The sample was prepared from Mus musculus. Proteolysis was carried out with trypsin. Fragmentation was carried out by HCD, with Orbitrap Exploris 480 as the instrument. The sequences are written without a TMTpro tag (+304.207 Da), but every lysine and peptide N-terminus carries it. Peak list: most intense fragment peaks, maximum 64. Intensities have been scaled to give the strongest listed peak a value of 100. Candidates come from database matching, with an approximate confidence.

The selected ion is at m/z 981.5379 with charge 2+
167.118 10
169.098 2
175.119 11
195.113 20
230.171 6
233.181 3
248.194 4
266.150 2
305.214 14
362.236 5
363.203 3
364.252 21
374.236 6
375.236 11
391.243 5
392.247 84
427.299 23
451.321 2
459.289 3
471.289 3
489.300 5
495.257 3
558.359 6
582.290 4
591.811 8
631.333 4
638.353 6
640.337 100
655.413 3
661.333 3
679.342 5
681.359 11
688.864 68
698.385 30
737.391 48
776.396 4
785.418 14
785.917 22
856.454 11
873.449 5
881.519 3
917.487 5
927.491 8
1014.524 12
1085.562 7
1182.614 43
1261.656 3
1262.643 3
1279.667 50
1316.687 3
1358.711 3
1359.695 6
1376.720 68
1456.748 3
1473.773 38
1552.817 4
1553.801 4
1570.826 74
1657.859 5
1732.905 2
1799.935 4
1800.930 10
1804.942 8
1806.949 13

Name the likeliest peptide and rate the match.
- SPPPPPASAASPPESLR (confident, 99%)

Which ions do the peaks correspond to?
167.118 PP-CO internal
169.098 PA internal
175.119 y1
195.113 PP internal
266.150 PPA internal
305.214 intact tag
363.203 PPPA internal
364.252 a1
375.236 y3
392.247 b1
471.289 b2-H2O
489.300 b2
495.257 PPASAA internal
558.359 a3
591.811 y12^2
631.333 y13-H2O^2
640.337 y13^2
681.359 y6-NH3
688.864 y14^2
698.385 y6
737.391 y15^2
785.418 y7
785.917 y16^2
856.454 y8
927.491 y9
1014.524 y10
1085.562 y11
1182.614 y12
1261.656 y13-H2O
1262.643 y13-NH3
1279.667 y13
1358.711 y14-H2O
1359.695 y14-NH3
1376.720 y14
1456.748 y15-NH3
1473.773 y15
1552.817 y16-H2O
1553.801 y16-NH3
1570.826 y16

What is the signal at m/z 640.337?
The peak at m/z 640.337 is y13^2: the last 13 residues (PPASAASPPESLR), charge 2+.

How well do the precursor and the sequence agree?
Error +3.5 ppm vs. calculated m/z 981.5344.

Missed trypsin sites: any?
Zero.

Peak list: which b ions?
b1 and b2.